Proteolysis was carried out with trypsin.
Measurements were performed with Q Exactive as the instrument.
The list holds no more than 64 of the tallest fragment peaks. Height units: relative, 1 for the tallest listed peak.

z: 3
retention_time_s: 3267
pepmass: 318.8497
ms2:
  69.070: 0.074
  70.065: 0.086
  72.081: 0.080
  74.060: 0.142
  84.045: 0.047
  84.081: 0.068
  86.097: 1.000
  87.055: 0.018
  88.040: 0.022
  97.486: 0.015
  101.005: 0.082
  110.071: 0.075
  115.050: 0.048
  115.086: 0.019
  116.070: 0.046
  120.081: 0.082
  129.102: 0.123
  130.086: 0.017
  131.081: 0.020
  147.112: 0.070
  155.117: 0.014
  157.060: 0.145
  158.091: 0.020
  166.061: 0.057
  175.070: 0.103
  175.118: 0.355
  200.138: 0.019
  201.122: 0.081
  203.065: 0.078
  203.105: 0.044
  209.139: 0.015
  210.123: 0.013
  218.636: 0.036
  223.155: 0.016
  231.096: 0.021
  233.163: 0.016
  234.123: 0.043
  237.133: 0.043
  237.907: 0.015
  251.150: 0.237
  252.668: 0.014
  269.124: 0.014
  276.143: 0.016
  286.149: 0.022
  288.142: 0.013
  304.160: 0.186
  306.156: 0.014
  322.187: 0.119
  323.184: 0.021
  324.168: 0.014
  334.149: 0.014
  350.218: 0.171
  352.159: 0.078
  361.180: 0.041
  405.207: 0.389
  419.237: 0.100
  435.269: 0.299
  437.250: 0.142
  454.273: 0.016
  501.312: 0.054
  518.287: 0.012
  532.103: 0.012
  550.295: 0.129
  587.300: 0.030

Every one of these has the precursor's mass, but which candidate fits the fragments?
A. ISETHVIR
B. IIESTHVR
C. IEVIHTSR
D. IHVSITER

The answer is D. Compare the matched b and y ions: 2 for A, 1 for B, 1 for C and 8 for D.

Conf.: 0.99
Peak assignments:
immonium V 72.081
immonium T 74.060
immonium E-H2O 84.045
immonium L/I 86.097
immonium H 110.071
y1-NH3 158.091
y1 175.118
int. SI 201.122
y3++ 203.105
int. HV-CO 209.139
b4-H2O++ 210.123
a2 223.155
int. TE 231.096
int. HV 237.133
b2 251.150
y2-H2O 286.149
y2 304.160
int. HVS-H2O 306.156
int. HVS 324.168
b3 350.218
y3 405.207
b4-H2O 419.237
b4 437.250
y4 518.287